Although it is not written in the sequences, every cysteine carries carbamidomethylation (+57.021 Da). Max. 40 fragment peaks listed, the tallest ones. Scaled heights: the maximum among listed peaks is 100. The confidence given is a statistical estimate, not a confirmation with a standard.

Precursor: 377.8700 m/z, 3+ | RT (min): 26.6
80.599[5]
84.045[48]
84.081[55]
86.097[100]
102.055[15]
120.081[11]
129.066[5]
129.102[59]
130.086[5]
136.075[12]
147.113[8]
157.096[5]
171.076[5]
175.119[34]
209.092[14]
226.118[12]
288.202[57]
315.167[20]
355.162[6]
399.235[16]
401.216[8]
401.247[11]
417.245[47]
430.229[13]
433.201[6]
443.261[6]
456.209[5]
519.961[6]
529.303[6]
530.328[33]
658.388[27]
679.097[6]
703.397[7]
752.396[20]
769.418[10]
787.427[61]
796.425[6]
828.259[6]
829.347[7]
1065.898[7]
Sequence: TDKEQLELR (prob. 0.99)
Formula: C47H82N14O18
Calculated monoisotopic mass: 1130.5932 Da
Mass error: -4.4 ppm
Precursor neutral mass: 1130.588 Da
Identified fragments:
- 175.119: y1
- 288.202: y2
- 417.245: y3
- 530.328: y4
- 658.388: y5
- 787.427: y6
- 399.235: y3-H2O
- 769.418: y6-H2O
- 456.209: b4-H2O
- 84.045: E-H2O immonium
- 84.081: K-NH3 immonium
- 86.097: L/I immonium
- 102.055: E immonium

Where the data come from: This one is from Schistosoma mansoni. Experimental condition: material: esophageal fragment of adult worm; time: adult, 45 days after mouse infection. Digestion enzyme: trypsin. These spectra were measured on Q Exactive HF.